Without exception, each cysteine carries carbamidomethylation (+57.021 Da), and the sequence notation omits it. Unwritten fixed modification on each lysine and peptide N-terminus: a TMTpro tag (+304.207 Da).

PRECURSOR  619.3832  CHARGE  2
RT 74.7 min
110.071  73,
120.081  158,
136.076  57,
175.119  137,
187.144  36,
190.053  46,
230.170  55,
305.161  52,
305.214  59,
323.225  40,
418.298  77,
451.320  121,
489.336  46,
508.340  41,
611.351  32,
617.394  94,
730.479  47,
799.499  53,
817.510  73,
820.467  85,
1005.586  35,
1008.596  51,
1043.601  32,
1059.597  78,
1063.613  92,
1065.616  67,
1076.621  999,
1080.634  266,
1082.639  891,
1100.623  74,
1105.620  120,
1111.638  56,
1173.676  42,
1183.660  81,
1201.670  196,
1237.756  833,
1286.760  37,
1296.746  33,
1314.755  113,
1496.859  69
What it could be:
1) LAQLSVFR 85%
Share of listed intensity explained: 31%
Bonds covered: 6 of 7
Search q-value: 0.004
Source protein: Glia-derived nexin (Serpine2, P07092)
Protein positions: 220-227
Neutral mass: 1236.752 Da
Peptide ends: one end was not made by the enzyme
Fragment ions: 175.12 y1 +R; 820.47 y7; 418.30 b1 +L; 489.34 b2 +A; 617.39 b3 +Q; 730.48 b4 +L; 817.51 b5 +S; 305.16 y2-NH3; 799.50 b5-H2O; 1237.76 parent; 120.08 immonium F; 305.21 intact tag

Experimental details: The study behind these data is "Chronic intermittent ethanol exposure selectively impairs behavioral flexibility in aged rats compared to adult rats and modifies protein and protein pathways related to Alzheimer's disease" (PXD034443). Taxonomy: Rattus norvegicus. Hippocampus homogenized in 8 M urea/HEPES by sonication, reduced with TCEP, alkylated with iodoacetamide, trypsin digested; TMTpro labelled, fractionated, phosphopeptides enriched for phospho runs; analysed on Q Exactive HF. Conditions of this sample: material: hippocampus; time: young adult (8 weeks old at start); tmt mix: ethanol gavage and water gavage rats; fraction: 20. The peptides result from digestion with trypsin. The instrument was Q Exactive HF.